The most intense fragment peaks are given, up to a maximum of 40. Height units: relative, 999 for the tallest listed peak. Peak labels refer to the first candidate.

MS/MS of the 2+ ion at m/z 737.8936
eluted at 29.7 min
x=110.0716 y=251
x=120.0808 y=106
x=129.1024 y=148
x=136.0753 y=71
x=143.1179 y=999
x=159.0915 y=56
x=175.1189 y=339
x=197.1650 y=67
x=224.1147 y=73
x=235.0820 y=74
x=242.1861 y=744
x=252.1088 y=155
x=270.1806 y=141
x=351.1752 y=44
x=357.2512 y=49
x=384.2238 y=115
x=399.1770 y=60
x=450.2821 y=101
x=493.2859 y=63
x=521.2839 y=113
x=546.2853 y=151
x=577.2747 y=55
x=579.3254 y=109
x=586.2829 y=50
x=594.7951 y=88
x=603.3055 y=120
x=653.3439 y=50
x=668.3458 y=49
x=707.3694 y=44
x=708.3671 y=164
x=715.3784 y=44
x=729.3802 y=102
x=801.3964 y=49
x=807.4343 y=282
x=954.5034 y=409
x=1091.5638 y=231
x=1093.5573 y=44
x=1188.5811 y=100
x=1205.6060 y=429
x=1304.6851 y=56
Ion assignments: [(110.0716, "immonium H"), (120.0808, "immonium F"), (143.1179, "a1"), (175.1189, "y1"), (224.1147, "internal NH-28"), (242.1861, "a2"), (252.1088, "internal NH"), (270.1806, "b2"), (351.1752, "internal VNH"), (384.2238, "b3"), (399.1770, "internal NHF"), (450.2821, "y3"), (493.2859, "a4"), (521.2839, "b4"), (546.2853, "y8^2+"), (579.3254, "y4"), (594.7951, "y9-17^2+"), (603.3055, "y9^2+"), (668.3458, "b5"), (708.3671, "y5"), (729.3802, "precursor-17^2+"), (807.4343, "y6"), (954.5034, "y7"), (1091.5638, "y8"), (1188.5811, "y9-17"), (1205.6060, "y9"), (1304.6851, "y10")]
Proposed peptide: [Carbamidomethyl]-LVNHFVEEFKR, probability 0.85
Theoretical neutral mass: 1473.7728 Da; Intensity explained: 87%; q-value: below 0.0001; Protein match: Heat shock 70 kDa protein 1A (HSPA1A, P0DMV8); Position in protein: 237-247; Protein's organism: Homo sapiens; Observed mass: 1473.773 Da; Order not fixed by the main ion series: F9-K10

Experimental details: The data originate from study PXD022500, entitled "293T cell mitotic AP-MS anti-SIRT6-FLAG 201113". Organism: Homo sapiens. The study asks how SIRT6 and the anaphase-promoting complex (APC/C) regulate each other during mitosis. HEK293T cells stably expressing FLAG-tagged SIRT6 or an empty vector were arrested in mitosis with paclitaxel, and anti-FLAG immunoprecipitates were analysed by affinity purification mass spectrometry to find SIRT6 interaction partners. Sample details: strain: HEK293T; material: cells; treatment: paclitaxel (mitotic arrest); time: mitosis; medium: DMEM with 10% fetal bovine serum; extract: anti-FLAG immunoprecipitation, in-gel digest. The peptides come from proteins digested with trypsin. Peptides were fragmented with HCD and the spectra were recorded on Q Exactive HF.